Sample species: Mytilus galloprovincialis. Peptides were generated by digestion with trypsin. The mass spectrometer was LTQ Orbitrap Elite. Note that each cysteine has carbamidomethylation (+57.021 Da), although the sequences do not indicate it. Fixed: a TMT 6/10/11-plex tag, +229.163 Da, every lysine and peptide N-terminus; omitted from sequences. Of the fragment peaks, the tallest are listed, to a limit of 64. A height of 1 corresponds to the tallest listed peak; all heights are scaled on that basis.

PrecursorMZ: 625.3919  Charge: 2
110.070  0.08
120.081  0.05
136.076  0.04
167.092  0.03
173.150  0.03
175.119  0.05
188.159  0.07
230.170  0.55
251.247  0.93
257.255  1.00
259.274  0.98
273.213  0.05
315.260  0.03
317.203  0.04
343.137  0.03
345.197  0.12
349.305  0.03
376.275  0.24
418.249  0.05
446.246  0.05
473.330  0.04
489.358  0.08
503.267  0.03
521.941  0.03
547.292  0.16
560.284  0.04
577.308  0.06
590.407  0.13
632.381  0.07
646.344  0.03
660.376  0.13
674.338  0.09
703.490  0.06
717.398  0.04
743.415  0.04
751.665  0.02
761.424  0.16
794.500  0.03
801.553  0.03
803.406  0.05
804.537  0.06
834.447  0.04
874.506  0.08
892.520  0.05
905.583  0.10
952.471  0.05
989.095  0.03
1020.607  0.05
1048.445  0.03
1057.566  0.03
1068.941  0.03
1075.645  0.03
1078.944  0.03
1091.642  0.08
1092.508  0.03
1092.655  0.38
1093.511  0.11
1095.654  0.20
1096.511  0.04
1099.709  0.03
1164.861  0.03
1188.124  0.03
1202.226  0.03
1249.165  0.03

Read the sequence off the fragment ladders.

The 2+ precursor ion, m/z 625.3919, has neutral mass 1248.769 Da.

The y series is read from the C-terminus and starts from water plus a proton (19.018):
y1 376.275: +357.257 = K(+229.16)
y2 489.358: +113.083 = L/I
y3 590.407: +101.049 = T
y4 703.490: +113.083 = L/I
y5 804.537: +101.047 = T
y6 905.583: +101.046 = T
Step from the final y ion to the whole peptide (MH+): 344.19 = D with the terminal +229.16

The b-ion series, read from the N-terminus, with a start of 1.007 (one proton):
b1 345.197: +344.190 = D with the terminal +229.16
b2 446.246: +101.049 = T
b3 547.292: +101.046 = T
b4 660.376: +113.084 = L/I
b5 761.424: +101.048 = T
b6 874.506: +113.082 = L/I
Subtracting water and the last b ion from MH+: 357.26 = K(+229.16)

Peptide match DTTLTLK; calc. mass 1248.769 Da. Caveat: nothing in these steps tells L from I.

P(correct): 98%
Peak annotations: [(376.275, "y1"), (489.358, "y2"), (590.407, "y3"), (703.490, "y4"), (804.537, "y5"), (905.583, "y6"), (345.197, "b1"), (446.246, "b2"), (547.292, "b3"), (660.376, "b4"), (761.424, "b5"), (874.506, "b6"), (743.415, "b5-H2O"), (317.203, "a1"), (418.249, "a2"), (632.381, "a4"), (230.170, "tag ion")]